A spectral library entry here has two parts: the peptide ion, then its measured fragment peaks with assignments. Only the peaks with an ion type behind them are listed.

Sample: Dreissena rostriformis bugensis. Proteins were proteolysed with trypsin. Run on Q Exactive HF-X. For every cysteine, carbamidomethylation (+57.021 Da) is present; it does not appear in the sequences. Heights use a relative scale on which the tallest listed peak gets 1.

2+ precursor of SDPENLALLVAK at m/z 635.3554
1067.643:0.238 [y10],
970.593:0.593 [y9],
841.551:0.969 [y8],
727.505:0.278 [y7],
638.350:0.360 [int PENLAL],
614.425:0.702 [y6],
543.387:0.360 [y5],
534.327:0.879 [y10^2+],
454.229:0.366 [int PENL],
430.302:0.347 [y4],
412.255:0.185 [int NLAL],
341.147:0.760 [int PEN],
317.218:0.387 [y3],
299.174:0.159 [int NLA],
298.213:0.309 [int LAL],
218.150:0.613 [y2],
203.066:0.316 [b2],
201.124:0.356 [y2-NH3],
200.139:0.276 [y2-H2O],
175.071:0.319 [a2],
147.113:0.610 [y1],
130.086:0.333 [y1-NH3],
129.103:1.000 [y1-H2O],
102.055:0.196 [Imm-E]
P(correct): 99%

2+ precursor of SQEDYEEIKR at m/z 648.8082
1081.510:0.495 [y8],
952.469:0.400 [y7],
837.443:0.272 [y6],
640.298:0.283 [prec-NH3^2+],
639.798:0.169 [prec-H2O^2+],
416.297:0.173 [y3],
216.099:0.647 [b2],
199.071:0.175 [b2-NH3],
175.119:1.000 [y1],
136.076:0.768 [Imm-Y],
102.056:0.231 [Imm-E],
101.071:0.230 [Imm-Q]
P(correct): 98%